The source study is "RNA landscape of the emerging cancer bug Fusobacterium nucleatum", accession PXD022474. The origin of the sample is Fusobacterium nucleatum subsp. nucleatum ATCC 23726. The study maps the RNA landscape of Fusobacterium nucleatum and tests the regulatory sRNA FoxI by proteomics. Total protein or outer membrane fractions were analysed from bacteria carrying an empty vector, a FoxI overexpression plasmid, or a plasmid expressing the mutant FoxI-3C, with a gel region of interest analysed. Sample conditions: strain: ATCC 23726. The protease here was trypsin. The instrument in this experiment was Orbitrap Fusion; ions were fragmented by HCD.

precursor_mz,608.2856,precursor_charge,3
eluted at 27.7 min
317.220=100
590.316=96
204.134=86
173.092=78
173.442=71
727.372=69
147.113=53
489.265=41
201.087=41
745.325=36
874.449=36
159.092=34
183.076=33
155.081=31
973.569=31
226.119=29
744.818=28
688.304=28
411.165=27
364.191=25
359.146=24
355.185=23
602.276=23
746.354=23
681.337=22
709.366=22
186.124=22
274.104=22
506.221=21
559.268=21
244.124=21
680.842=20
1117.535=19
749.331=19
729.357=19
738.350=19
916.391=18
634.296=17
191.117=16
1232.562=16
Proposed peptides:
1. EAFDKDGWFHTGDLGK (confidence 99%)
Modified residues: none
Formula: C83H115N21O26
Error: +1.5 ppm
Intensity explained: 77%
Bond coverage: 12 of 15
Neutral mass: 1821.835 Da
Residues the ladder does not order: E1-A2, G7-W8, G12-D13
Annotated peaks:
317.220=100 y3
590.316=96 y6
204.134=86 y2
173.092=78 a2
173.442=71 n/a
727.372=69 y7
147.113=53 y1
489.265=41 y5
201.087=41 b2
745.325=36 b7-H2O
874.449=36 y8
159.092=34 W immonium
183.076=33 b2-H2O
155.081=31 n/a
973.569=31 n/a
226.119=29 n/a
744.818=28 b13-H2O++
688.304=28 b6-H2O
411.165=27 HTGD internal
364.191=25 y7++
359.146=24 n/a
355.185=23 y7-H2O++
602.276=23 p-H2O+++
746.354=23 n/a
681.337=22 n/a
709.366=22 y7-H2O
186.124=22 y2-H2O
274.104=22 TGD internal
506.221=21 FDKD internal
559.268=21 y10++
244.124=21 n/a
680.842=20 y12++
1117.535=19 y10
749.331=19 n/a
729.357=19 y13-H2O++
738.350=19 y13++
916.391=18 n/a
634.296=17 n/a
191.117=16 n/a
1232.562=16 y11